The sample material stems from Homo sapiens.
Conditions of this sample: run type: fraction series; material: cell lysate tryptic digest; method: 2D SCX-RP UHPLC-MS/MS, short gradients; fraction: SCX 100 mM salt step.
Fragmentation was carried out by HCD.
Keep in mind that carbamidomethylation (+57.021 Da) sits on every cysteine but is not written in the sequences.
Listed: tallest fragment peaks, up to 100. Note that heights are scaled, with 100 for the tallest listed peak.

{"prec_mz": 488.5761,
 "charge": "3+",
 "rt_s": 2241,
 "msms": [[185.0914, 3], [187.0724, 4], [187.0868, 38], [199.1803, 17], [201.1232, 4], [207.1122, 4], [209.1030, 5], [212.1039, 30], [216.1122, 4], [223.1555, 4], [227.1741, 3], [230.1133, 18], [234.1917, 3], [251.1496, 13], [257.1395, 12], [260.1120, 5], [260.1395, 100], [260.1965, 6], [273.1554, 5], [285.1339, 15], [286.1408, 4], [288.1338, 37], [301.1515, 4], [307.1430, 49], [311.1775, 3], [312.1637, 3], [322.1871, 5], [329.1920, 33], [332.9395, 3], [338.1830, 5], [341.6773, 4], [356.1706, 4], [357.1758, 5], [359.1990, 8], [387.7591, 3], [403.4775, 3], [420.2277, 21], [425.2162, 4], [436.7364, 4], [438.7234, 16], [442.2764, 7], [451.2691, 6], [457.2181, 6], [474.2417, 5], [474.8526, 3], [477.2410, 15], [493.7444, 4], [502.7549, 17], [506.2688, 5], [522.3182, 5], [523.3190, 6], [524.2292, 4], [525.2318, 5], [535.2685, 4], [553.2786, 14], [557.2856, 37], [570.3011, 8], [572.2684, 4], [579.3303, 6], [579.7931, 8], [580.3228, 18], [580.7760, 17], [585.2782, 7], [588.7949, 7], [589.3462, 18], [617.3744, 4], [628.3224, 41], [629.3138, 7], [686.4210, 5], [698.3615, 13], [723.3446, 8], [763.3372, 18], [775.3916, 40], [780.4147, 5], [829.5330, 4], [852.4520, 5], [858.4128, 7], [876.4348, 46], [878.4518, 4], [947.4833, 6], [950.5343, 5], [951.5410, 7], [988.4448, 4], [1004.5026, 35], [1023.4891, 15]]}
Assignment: TWATGATFAHICK
Confidence: 99%
Mass error: +2.6 ppm
Protein match: Exosome RNA helicase MTR4 (MTREX, P42285)
Residues: 972-984
Species: Homo sapiens
Precursor neutral mass: 1462.706 Da
Stretches of unproven order: T1-W2, C12-K13
What each peak is: internal-AH 209.10, internal-ATG-H2O 212.10, internal-HI-CO 223.16, internal-ATG 230.11, internal-HI 251.15, a2+ 260.14, b2+ 288.13, internal-ATGA 301.15, y2+ 307.14, internal-AHI 322.19, internal-FAH 356.17, y3+ 420.23, y7++ 438.72, internal-TFAH 457.22, y8++ 474.24, y9-H2O++ 493.74, y9++ 502.75, y10++ 553.28, y4+ 557.29, y11-H2O++ 579.79, y11++ 588.79, y5+ 628.32, y6+ 775.39, y7+ 876.43, y8+ 947.48, y9+ 1004.50